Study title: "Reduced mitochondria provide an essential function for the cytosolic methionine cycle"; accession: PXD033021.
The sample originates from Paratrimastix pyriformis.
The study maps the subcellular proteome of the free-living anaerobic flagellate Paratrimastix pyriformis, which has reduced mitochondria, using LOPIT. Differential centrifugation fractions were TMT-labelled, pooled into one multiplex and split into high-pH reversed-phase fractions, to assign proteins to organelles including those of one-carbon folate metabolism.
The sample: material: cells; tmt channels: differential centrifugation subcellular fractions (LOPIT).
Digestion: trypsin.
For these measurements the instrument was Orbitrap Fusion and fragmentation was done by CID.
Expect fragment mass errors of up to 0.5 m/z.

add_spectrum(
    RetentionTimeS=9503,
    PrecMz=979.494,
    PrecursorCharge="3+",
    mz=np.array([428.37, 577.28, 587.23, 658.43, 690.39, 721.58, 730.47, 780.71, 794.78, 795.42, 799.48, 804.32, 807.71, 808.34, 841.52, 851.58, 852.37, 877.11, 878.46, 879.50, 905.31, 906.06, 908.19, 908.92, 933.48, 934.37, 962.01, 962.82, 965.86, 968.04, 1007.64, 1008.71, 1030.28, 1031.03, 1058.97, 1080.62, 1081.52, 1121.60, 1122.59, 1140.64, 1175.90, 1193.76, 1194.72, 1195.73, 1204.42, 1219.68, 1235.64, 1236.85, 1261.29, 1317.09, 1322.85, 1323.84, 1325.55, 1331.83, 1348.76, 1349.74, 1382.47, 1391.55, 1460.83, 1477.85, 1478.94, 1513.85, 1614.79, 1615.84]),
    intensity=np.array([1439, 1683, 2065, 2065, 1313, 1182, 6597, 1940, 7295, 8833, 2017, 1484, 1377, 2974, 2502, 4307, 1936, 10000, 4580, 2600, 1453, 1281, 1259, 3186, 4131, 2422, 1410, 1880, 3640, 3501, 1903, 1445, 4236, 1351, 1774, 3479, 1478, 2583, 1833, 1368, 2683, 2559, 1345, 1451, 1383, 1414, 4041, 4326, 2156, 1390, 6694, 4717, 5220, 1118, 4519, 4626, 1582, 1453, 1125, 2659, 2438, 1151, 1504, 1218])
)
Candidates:
* (+229.16)-FAELNEFLEHELNNEGYAGLELR | 99%
Chemical formula: C129[13C]4H199N32[15N]O42
Calculated mass: 2935.4555 Da
Explained intensity: 63%
Protein match: 40S ribosomal protein S3 (PAPYR_4798, A0ABQ8ULE9)
Position in protein: 20-42
Species: Paratrimastix pyriformis
Cleavage: one end was not made by the enzyme
Order not shown by the fragments: F1-E3, N5-E6, G16-Y17, L20-E21, L22-R23
Interpreted peaks:
y5	587.23
y6	658.43
y8	878.46
y9	1007.64
y10	1121.60
y11	1235.64
y12	1348.76
y13	1477.85
y14	1614.79
y14^2	808.34
b3	577.28
b4	690.39
b6	933.48
b7	1080.62
b8	1193.76
b9	1322.85
b11^2	794.78
b12^2	851.58
b13^2	908.92
b14^2	965.86
b15^2	1030.28
b18^2	1175.90
b19^2	1204.42
b21^2	1325.55
b10^2 or y13-H2O^2	730.47
y8 iso1	879.50
b6 iso1	934.37
y9 iso1	1008.71
b7 iso1	1081.52
y10 iso1	1122.59
b8 iso1	1194.72
b9 iso1	1323.84
y12 iso1	1349.74
y13 iso1	1478.94
y14 iso1	1615.84